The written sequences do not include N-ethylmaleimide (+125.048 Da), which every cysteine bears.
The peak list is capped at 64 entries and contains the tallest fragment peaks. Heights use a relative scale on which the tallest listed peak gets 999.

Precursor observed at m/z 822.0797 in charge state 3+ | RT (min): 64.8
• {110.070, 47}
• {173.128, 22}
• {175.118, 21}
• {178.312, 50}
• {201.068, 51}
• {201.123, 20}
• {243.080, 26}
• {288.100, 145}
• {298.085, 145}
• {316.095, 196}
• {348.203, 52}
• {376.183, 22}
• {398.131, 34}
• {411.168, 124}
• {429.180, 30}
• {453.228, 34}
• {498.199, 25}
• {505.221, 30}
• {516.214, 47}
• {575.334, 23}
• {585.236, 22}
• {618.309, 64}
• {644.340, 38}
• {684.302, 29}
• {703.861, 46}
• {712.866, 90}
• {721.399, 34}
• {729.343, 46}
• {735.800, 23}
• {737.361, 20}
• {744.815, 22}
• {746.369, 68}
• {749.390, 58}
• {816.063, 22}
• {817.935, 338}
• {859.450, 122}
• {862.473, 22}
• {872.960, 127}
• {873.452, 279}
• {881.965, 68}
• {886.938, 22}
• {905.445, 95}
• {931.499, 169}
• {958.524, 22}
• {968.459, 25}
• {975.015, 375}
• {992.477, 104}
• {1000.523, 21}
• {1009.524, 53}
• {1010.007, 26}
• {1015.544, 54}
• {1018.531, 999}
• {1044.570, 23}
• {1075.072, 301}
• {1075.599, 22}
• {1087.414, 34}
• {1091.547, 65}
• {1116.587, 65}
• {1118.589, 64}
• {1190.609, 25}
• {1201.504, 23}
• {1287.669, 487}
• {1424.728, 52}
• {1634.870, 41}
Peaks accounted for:
175.118  y1
737.361  y6
905.445  y8
453.228  y8 2+
992.477  y9
1091.547  y10
1190.609  y11
1287.669  y12
644.340  y12 2+
1424.728  y13
712.866  y13 2+
1634.870  y15
817.935  y15 2+
881.965  y16 2+
931.499  y17 2+
975.015  y18 2+
1018.531  y19 2+
1075.072  y20 2+
1118.589  y21 2+
316.095  b2
429.180  b3
516.214  b4
703.861  y13-H2O 2+
872.960  y16-H2O 2+
873.452  y16-NH3 2+
1009.524  y19-H2O 2+
298.085  b2-H2O
411.168  b3-H2O
498.199  b4-H2O
585.236  b5-H2O
684.302  b6-H2O
201.068  a1
288.100  a2
173.128  int(SI-CO)
201.123  int(SI)
348.203  int(PLH)
110.070  Imm-H
What it could be:
#1 CSISSVQPLHPVVSPAGNVYER: secure, 99%
Formula: C108H170N30O34S
Monoisotopic mass: 2463.2216 Da
Precursor error: -1.8 ppm
Intensity explained: 83%
Backbone bonds with an ion: 15 of 21
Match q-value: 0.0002
Peptide ends: one end was not made by the enzyme
Order taken from the database: P8-L9, P15-A16, G17-E21

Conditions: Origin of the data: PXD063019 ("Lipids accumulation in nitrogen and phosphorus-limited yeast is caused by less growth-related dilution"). Species listed for the study: Yarrowia lipolytica and Rhodotorula toruloides. Experimental condition: strain: IFO0880; material: cells; method: label-free data-dependent acquisition, Orbitrap Fusion Lumos. Digest: trypsin. Fragmentation | HCD.